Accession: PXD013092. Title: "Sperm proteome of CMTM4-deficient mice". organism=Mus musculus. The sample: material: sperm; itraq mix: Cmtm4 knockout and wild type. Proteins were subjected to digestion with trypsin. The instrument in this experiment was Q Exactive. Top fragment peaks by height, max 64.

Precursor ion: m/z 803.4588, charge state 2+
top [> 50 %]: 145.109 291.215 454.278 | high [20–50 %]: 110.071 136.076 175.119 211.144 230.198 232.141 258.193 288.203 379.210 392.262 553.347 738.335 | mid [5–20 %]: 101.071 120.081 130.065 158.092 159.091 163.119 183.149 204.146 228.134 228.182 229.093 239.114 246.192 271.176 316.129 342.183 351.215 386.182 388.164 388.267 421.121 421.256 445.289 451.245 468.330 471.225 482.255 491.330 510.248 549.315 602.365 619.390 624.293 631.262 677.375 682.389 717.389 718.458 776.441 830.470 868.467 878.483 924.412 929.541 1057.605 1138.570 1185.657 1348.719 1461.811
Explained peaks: tag ion (145.109) | b1 (258.193) | y1 (175.119) | a1 (230.198) | imm(Y) (136.076) | y2 (288.203) | y11 (1348.719) | b3 (549.315) | b4 (677.375) | y1-NH3 (158.092) | y7 (830.470) | y9 (1057.605) | y8 (929.541) | y6 (717.389) | y10 (1185.657) | imm(Q) (101.071) | b5 (776.441) | b2 (421.256) | y2-NH3 (271.176)
Assignment: [+144.1021]-LYQQVLTQAELR, very strong, 99%
Modifications: an iTRAQ 4-plex tag on the N-terminus
Theoretical neutral mass: 1604.9008 Da
Explained intensity: 34%
Protein: Spectrin beta chain, erythrocytic (Sptb, P15508)
Position in protein: 821-832
Taxon: Mus musculus
Precursor neutral mass: 1604.903 Da